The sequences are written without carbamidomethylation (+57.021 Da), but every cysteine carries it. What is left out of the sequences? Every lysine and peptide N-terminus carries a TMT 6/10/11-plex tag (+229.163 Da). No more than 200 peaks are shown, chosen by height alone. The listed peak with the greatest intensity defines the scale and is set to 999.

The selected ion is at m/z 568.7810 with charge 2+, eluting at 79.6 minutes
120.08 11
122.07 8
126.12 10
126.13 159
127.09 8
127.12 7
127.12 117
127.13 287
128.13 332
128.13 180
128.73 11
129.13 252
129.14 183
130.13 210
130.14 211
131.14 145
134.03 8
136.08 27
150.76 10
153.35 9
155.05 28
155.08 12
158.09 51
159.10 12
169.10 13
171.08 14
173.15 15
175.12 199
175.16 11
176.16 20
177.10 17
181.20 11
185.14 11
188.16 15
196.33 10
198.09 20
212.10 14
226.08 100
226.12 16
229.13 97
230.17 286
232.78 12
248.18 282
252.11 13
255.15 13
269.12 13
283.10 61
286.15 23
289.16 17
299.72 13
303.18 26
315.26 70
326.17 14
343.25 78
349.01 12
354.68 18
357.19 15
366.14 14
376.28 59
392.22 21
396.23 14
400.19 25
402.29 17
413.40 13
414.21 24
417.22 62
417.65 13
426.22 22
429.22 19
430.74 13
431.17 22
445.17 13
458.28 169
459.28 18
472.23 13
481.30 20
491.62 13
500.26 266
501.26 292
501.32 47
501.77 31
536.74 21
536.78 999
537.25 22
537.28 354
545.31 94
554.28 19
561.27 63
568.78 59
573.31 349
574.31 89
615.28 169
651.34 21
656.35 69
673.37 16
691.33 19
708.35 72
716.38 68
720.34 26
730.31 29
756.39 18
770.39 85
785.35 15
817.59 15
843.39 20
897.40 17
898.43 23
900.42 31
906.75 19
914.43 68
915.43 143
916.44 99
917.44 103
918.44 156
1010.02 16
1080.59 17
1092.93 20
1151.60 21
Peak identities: tag reporter (126.12), tag reporter (126.13), tag reporter (127.12), tag reporter (127.12), tag reporter (127.13), tag reporter (128.13), tag reporter (128.13), tag reporter (129.13), tag reporter (129.14), tag reporter (130.13), tag reporter (130.14), tag reporter (131.14), y1-NH3 (158.09), y1 (175.12), intact tag (230.17), y2-NH3 (286.15), y2 (303.18), a1 (315.26), b1 (343.25), y3-NH3 (400.19), y3 (417.22), b2 (458.28), b2 isotope (459.28), y4-CH4SO (500.26), p-CH4SO++ (536.78), p-CH4SO++ isotope (537.28), a3 (545.31), p++ (568.78), b3 (573.31), b3 isotope (574.31), y5-CH4SO (615.28), b4-CH4SO (656.35), b4 (720.34), y6-CH4SO (730.31), b5-CH4SO (770.39)
Hits:
* LDDM[+15.9949]NQR - 99%
Modified residues: oxidation on M4; Bonds covered: 6 of 6; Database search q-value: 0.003; Species: Homo sapiens; Measured neutral mass: 1135.547 Da; Order not shown by the fragments: none

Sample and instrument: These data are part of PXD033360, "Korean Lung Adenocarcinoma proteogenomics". The sample comes from Homo sapiens. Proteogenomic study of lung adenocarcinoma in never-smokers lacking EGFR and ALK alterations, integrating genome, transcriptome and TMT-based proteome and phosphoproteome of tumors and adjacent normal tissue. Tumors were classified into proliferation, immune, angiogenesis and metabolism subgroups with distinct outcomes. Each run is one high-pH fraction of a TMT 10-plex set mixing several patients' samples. The sample: material: lung tissue; clinical group: never-smoker lung adenocarcinoma without EGFR or ALK alteration; extract: tryptic peptides, high-pH reversed-phase fraction, global proteome; fraction: 1. The digestion used trypsin. Which instrument and fragmentation? Q Exactive and HCD.